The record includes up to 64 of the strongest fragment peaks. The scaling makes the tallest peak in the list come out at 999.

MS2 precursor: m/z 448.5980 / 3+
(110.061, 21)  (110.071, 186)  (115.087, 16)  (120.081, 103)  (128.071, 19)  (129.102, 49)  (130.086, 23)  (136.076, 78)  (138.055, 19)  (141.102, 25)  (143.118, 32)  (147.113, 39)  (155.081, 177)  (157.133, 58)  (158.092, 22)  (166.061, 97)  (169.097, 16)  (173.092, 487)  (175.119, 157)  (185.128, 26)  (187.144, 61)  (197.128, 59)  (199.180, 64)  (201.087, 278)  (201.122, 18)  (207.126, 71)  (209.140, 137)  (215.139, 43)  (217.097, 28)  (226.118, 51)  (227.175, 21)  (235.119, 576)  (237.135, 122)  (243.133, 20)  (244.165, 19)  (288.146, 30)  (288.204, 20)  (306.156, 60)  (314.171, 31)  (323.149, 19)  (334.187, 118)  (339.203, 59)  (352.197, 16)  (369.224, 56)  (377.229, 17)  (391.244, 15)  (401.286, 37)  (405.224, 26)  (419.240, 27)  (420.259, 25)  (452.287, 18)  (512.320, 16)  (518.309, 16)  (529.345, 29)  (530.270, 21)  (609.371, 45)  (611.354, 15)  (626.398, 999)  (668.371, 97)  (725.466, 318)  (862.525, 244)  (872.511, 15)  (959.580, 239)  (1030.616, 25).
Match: AELAPHVPQLIR (high)
Bonds covered: 10 of 11 | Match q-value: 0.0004 | Stretches of unproven order: A1-E2
Peaks accounted for:
110.071	immonium H
141.102	AP-CO internal
157.133	LA-CO internal
158.092	y1-NH3
169.097	AP internal
173.092	a2
175.119	y1
185.128	LA internal
197.128	VP internal
199.180	LI-CO internal
201.087	b2
207.126	PH-CO internal
209.140	HV-CO internal
215.139	EL-CO internal
226.118	PQ internal
227.175	LI internal
235.119	PH internal
237.135	HV internal
243.133	EL internal
288.204	y2
306.156	APH internal
314.171	b3
334.187	PHV internal
339.203	PQL internal
401.286	y3
405.224	APHV internal
419.240	LAPH internal
452.287	PQLI internal
512.320	y4-NH3
529.345	y4
609.371	y5-NH3
626.398	y5
725.466	y6
862.525	y7
959.580	y8
1030.616	y9

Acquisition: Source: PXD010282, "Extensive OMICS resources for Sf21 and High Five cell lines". The study's record names Spodoptera frugiperda and Trichoplusia ni. Cell pellets lysed by sonication in RapiGest, reduced/alkylated, TCA precipitated, LysC/trypsin digested, HLB desalted, offline high-pH RP fractionation into 10 pooled fractions; nanoLC-MS/MS DDA HCD on Orbitrap Fusion Lumos. Conditions of this sample: strain: Sf21; material: cells; extract: tryptic peptides, high pH reversed-phase prefractionated; method: MaxQuant Andromeda peak list, HCD FTMS. Enzyme: trypsin. Fragments with a clear isotope pattern were recalculated as singly charged ions.